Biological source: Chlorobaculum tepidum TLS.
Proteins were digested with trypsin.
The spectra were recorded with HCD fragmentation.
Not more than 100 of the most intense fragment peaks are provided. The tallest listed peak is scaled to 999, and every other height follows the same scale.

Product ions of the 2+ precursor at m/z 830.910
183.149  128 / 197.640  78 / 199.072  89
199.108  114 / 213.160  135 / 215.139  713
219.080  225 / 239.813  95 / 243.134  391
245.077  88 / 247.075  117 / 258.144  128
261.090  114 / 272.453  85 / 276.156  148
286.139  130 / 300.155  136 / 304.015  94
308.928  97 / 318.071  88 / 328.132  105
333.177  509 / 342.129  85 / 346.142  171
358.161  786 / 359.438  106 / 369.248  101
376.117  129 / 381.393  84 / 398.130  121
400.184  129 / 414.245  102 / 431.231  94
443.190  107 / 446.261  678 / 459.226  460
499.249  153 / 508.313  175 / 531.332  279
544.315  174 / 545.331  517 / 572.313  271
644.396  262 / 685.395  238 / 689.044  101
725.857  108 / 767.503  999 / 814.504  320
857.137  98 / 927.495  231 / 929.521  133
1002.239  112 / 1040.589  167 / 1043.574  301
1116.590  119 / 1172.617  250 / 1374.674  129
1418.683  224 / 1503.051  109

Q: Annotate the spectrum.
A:
y2: 276.156
y3: 333.177
y4: 446.261
y5: 545.331
y6: 644.396
y8: 814.504
y10: 1043.574
y11: 1172.617
y13: 1418.683
b2: 243.134
b3: 358.161
y2-18: 258.144
a2: 215.139
IV internal: 213.160
DM-28 internal: 219.080
ED internal: 245.077
DM internal: 247.075
ME internal: 261.090
DGI internal: 286.139
LGE internal: 300.155
GIVV internal: 369.248
EDM internal: 376.117
NDGI internal: 400.184

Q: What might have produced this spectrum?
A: LEDMENDGIVVLGEK (confidence 99%)